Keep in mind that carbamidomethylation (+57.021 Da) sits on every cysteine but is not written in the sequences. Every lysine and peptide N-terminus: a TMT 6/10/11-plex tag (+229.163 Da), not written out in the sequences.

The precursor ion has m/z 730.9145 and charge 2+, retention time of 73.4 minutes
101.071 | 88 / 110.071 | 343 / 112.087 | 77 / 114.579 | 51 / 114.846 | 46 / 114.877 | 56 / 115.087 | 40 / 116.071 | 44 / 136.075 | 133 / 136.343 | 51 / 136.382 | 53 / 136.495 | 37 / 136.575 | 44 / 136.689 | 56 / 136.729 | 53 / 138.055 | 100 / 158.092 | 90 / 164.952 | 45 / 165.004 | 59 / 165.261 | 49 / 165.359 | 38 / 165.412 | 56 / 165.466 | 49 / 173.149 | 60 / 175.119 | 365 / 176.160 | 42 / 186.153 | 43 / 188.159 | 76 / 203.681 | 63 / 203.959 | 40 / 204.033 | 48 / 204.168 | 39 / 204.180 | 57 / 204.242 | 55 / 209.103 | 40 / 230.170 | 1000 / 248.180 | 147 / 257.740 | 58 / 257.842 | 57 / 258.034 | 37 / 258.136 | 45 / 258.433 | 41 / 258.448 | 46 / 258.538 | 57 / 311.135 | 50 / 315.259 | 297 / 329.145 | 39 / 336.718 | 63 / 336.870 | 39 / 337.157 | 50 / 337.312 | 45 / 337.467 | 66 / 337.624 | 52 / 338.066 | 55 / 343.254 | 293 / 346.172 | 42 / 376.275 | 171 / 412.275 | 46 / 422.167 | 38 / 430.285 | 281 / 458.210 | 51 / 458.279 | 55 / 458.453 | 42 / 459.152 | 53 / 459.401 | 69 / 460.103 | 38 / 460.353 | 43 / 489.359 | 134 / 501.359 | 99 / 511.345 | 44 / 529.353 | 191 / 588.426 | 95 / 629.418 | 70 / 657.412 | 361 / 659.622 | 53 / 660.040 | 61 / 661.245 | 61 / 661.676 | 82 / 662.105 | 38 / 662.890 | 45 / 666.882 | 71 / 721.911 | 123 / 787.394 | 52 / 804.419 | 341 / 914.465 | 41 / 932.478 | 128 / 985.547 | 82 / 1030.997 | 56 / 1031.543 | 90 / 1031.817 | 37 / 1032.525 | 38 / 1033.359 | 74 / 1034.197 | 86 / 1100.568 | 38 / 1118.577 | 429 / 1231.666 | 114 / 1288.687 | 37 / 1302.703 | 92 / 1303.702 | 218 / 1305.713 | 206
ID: ISVQPSGSLSTR
How sure: confident, 99%
Next best: -
Mods: only the fixed ones
Theoretical neutral mass: 1459.8197 Da
Precursor error: -3.6 ppm
Matched intensity: 48%
From protein: E3 ubiquitin-protein ligase MARCHF7 (Marchf7, Q9WV66)
Residues: 12-23
Organism: Mus musculus
Order taken from the database: P5-S8, L9-T11
Interpreted peaks: 101.07 imm(Q), 112.09 imm(R-NH3), 158.09 y1-NH3+, 175.12 y1+, 230.17 tag ion, 315.26 a1+, 329.15 int(PSGS), 343.25 b1+, 346.17 y3-NH3+, 412.28 b2-H2O+, 430.29 b2+, 501.36 a3+, 511.35 b3-H2O+, 529.35 b3+, 629.42 a4+, 657.41 b4+, 721.91 prec-H2O++, 787.39 y8-NH3+, 804.42 y8+, 914.47 y9-H2O+, 932.48 y9+, 985.55 b8+, 1031.54 y10+, 1100.57 y11-H2O+, 1118.58 y11+

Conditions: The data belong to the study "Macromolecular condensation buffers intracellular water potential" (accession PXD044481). Organism of origin: Mus musculus. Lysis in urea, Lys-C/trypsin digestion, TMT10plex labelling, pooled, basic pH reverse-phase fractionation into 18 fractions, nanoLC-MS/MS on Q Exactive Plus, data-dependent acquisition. Experimental condition: material: primary lung fibroblasts; tmt channels: control, hypoosmotic, hyperosmotic, low temperature, high temperature (duplicates) mixed in one run. The protease used was trypsin. Fragmentation technique: HCD.